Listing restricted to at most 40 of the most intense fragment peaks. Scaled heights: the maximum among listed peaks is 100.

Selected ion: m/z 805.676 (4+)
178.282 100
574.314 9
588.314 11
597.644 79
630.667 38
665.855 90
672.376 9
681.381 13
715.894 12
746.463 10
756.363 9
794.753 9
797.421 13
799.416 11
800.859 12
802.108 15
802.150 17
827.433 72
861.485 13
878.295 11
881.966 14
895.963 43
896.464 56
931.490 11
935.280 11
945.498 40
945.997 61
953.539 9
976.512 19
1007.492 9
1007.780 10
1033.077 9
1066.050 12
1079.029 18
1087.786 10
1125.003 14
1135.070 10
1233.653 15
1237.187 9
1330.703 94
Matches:
1. RALQILEEHGLTYEHVPSGIDDMTIILR [0.90]
Modifications: none | Molecular formula: C142H231N39O44S | Monoisotopic mass: 3218.6758 Da | Intensity explained: 67% | Protein's organism: Bacillus subtilis | Residues whose order the peaks leave open: R1-E8, H9-G10, L11-T12, Y13-E14, S18-G19, M23-R28
Annotated peaks: 574.314: b10 2+; 597.644: b15 3+; 630.667: b16 3+; 665.855: y12 2+; 672.376: b12-H2O 2+; 681.381: b12 2+; 746.463: y6; 827.433: b14 2+; 861.485: y7; 895.963: b15 2+; 896.464: b15 2+ 13C; 945.498: b16 2+; 945.997: b16 2+ 13C; 953.539: b8; 976.512: y8; 1066.050: b19 2+; 1233.653: y11; 1330.703: y12

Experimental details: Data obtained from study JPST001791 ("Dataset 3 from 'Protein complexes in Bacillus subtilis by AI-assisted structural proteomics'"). Sample organism: Bacillus subtilis subsp. subtilis str. 168. Sample details: strain: 168; material: cells, soluble proteome; treatment: in-cell crosslinking with DSSO; extract: crosslinked peptides enriched by cation exchange and size exclusion chromatography. Protease for the digest: trypsin. The mass spectrometer used for acquisition was Orbitrap Fusion Lumos.